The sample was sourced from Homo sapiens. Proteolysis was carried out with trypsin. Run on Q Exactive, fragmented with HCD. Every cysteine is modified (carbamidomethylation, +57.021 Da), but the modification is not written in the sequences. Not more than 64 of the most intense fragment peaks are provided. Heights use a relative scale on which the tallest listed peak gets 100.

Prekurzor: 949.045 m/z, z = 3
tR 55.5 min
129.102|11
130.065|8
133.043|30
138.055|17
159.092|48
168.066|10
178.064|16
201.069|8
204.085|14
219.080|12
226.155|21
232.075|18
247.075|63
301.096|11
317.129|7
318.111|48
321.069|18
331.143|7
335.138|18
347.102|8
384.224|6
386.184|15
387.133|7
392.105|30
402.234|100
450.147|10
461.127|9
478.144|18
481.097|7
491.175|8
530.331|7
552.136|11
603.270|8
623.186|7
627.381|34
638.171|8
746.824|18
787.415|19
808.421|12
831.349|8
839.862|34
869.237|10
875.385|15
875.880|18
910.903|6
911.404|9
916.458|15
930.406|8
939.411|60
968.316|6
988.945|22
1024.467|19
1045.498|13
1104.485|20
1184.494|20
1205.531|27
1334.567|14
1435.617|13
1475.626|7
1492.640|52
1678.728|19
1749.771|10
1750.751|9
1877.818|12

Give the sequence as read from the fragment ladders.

A precursor at m/z 949.045 with charge 3+ means a neutral mass of 2844.113 Da.

The y-ion series, read from the C-terminus, with a start of 19.018 (water plus a proton):
y(n) 402.234: +383.216 = an unassigned stretch
y(n) 530.331: +128.097 = K
y(n) 627.381: +97.050 = P
y(n) 787.415: +160.034 = C(+57.02)
y(n) 916.458: +129.043 = E
y(n) 1045.498: +129.040 = E
y(n) 1205.531: +160.033 = C(+57.02)
y(n) 1334.567: +129.036 = E
y(n) 1435.617: +101.050 = T
y(n) 1492.640: +57.023 = G
y(n) 1678.728: +186.088 = W
y(n) 1749.771: +71.043 = A
y(n) 1877.818: +128.047 = a gap (could be Q, or A + G, in either order)
Between the last y ion and the whole peptide (MH+): 967.30 = an unassigned stretch

Reading from the N-terminal end, the b series starts at a proton (1.007):
b2 247.075: +246.068 = a gap (could be D + M, in either order)
b3 318.111: +71.036 = A
b4 478.144: +160.033 = C(+57.02)
b5 638.171: +160.027 = C(+57.02)
b7 869.237: +231.066 = a gap (could be A + C(+57.02), in either order)
b8 968.316: +99.079 = V

Sequence with mass gaps: {246.068}ACC{231.066}V{128.047}AWGTECEECPK{383.216}.

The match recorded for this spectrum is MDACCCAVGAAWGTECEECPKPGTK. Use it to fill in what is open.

246.068 = MD (calculated 246.067)
231.066 = C[Carbamidomethyl]A (calculated 231.068)
128.047 = GA (calculated 128.059)
383.216 = PGTK (calculated 383.217)
The peptide's calculated mass is 2844.110 Da.

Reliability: 99%
Ion assignments: y_4 402.234, b_2 247.075, y_17++ 939.411, y_13 1492.640, b_3 318.111, imm. W 159.092, y_6 627.381, y_14++ 839.862, imm. C(cam) 133.043, ACC internal 392.105, y_10 1205.531, y_18++ 988.945, PK internal 226.155, y_20++ 1104.485, y_21++ 1184.494, y_19++ 1024.467, y_14 1678.728, y_7 787.415, CC internal 321.069, AC internal 232.075, y_13++ 746.824, b_4 478.144, y_15++ iso1 875.880, y_15++ 875.385, CPK internal 386.184, y_8 916.458, y_11 1334.567, y_9 1045.498, y_12 1435.617, y_17 1877.818, a_2 219.080, y_1-H2O 129.102, ACCC internal 552.136, y_15 1749.771, b_7 869.237, a_4 450.147, y_16++ iso1 911.404, CCAV internal 491.175, DAC internal 347.102, y_10++ 603.270, y_14-NH3++ 831.349, y_17-H2O++ 930.406, b_5 638.171, CCC internal 481.097, ECP internal 387.133, y_13-NH3 1475.626, CAV internal 331.143, y_5 530.331, b_8 968.316, y_16++ 910.903, y_4-H2O 384.224